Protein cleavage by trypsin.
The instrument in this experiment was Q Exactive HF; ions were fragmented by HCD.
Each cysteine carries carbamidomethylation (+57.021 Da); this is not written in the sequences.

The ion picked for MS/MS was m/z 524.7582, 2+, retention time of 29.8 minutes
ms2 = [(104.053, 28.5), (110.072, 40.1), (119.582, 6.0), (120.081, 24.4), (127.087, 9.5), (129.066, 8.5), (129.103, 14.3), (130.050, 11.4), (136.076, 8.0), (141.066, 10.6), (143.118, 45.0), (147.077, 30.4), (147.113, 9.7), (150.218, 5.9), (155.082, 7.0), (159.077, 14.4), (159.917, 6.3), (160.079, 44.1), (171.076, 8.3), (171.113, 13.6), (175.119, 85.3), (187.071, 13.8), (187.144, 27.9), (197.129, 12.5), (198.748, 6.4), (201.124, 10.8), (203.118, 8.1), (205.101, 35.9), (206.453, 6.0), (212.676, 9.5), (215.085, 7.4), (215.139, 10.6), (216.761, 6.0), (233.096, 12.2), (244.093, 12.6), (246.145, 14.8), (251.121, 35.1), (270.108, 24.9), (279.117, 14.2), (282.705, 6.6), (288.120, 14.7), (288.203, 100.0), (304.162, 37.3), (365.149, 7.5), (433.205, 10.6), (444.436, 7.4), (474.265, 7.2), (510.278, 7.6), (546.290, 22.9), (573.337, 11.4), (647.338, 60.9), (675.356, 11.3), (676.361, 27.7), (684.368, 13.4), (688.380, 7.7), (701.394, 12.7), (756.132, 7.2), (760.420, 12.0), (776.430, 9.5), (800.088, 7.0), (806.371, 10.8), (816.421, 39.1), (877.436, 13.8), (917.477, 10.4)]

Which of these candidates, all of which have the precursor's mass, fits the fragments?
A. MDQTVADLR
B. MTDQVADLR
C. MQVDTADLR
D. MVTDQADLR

Select B (MTDQVADLR). How many b and y ions match? 5 for A, 8 for B, 4 for C and 4 for D.

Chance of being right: 99%
Ion assignments: 104.05 [imm M], 175.12 [y1], 205.10 [a2], 215.09 [b2-H2O], 233.10 [b2], 288.20 [y2], 474.27 [y4], 573.34 [y5], 684.37 [y6-NH3], 701.39 [y6], 816.42 [y7], 917.48 [y8]